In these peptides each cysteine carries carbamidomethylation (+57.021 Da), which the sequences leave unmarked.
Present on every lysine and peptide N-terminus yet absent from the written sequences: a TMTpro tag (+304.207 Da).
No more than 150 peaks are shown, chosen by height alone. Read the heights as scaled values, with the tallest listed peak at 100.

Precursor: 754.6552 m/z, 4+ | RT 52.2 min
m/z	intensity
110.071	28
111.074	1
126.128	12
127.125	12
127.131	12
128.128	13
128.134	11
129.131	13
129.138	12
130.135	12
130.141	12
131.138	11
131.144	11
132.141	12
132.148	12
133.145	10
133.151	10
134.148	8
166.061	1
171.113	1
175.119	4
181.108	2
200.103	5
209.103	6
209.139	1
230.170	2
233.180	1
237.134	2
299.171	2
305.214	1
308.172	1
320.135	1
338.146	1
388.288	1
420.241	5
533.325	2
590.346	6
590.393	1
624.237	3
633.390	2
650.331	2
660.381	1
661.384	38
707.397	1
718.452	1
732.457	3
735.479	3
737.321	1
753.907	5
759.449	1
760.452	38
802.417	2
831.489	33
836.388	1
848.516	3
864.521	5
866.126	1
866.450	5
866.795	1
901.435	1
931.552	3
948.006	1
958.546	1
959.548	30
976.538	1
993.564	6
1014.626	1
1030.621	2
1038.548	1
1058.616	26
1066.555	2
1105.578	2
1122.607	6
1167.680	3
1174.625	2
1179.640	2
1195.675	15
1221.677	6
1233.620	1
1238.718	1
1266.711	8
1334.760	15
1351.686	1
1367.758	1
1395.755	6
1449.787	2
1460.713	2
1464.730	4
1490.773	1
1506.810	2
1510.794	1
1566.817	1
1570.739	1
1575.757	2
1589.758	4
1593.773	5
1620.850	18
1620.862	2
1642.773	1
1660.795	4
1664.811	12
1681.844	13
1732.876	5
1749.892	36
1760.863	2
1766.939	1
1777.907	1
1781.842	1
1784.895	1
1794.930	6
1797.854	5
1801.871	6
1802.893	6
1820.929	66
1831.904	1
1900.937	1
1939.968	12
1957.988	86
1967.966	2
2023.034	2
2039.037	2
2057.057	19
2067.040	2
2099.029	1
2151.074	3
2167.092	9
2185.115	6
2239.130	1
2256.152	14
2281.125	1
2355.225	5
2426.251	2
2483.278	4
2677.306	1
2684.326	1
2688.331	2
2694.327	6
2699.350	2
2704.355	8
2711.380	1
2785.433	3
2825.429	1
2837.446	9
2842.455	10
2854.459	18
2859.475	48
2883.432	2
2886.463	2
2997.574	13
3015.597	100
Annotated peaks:
y(1) 175.119
y(3) 735.479
y(4) 864.521
y(5) 993.564
y(6) 1122.607
y(7) 1221.677
y(8) 1334.760
y(9) 1449.787
y(10) 1506.810
y(11) 1620.850
y(12) 1749.892
y(13) 1820.929
y(14) 1957.988
y(15) 2057.057
y(16) 2185.115
y(17) 2256.152
y(18) 2355.225
y(19) 2426.251
y(20) 2483.278
y(21)+++ 866.126
b(1) 420.241
b(2) 533.325
b(3) 590.346
b(4) 661.384
b(5) 760.452
b(6) 831.489
b(7) 959.548
b(8) 1058.616
b(9) 1195.675
b(10) 1266.711
b(11) 1395.755
b(13) 1566.817
b(14) 1681.844
b(15) 1794.930
b(17) 2023.034
b(19) 2281.125
y(2)-NH3 590.393
y(3)-NH3 718.452
y(5)-NH3 976.538
y(6)-NH3 1105.578
y(11)-NH3++ 802.417
y(12)-NH3 1732.876
y(12)-H2O++ 866.450
y(14)-H2O 1939.968
y(15)-H2O 2039.037
y(16)-H2O 2167.092
y(17)-NH3 2239.130
y(20)-NH3++ 1233.620
b(14)-NH3 1664.811
b(15)-NH3 1777.907
a(4) 633.390
a(5) 732.457
a(7) 931.552
a(8) 1030.621
a(9) 1167.680
a(10) 1238.718
a(11) 1367.758
a(15) 1766.939
prec 3015.597
internal LG 171.113
internal HA-CO 181.108
internal AQ 200.103
internal HA 209.103
internal VH-CO 209.139
internal VH 237.134
internal VAQ 299.171
internal VHA 308.172
internal HAE-H2O 320.135
internal HAE 338.146
immonium H 110.071
intact tag 305.214
reporter ion 126.128
reporter ion 127.125
reporter ion 127.131
reporter ion 128.128
reporter ion 128.134
reporter ion 129.131
reporter ion 129.138
reporter ion 130.135
reporter ion 130.141
reporter ion 131.138
reporter ion 131.144
reporter ion 132.141
reporter ion 132.148
reporter ion 133.145
reporter ion 133.151
reporter ion 134.148
immonium H iso1 111.074
Peptide matches:
#1 DLGAVAQVHAENGDIVEEEQKR (0.99)
Elemental formula: C116[13C]14H213N33[15N]4O44; Mass error: -0.0 ppm; Intensity explained: 81%; Bond coverage: 20 of 21; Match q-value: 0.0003; Protein match: Dihydropyrimidinase-related protein 4 (Dpysl4, Q62951); Taxon: Rattus norvegicus; Residues the ladder does not order: Q20-K21

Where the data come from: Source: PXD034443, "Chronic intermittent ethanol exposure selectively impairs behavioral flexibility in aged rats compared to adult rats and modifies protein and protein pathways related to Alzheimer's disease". Species: Rattus norvegicus. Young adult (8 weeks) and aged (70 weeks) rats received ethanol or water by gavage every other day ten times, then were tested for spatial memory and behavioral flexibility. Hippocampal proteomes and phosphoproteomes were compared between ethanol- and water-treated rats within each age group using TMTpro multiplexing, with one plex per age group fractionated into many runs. Protein digestion was performed with trypsin. MS instrument: Q Exactive HF.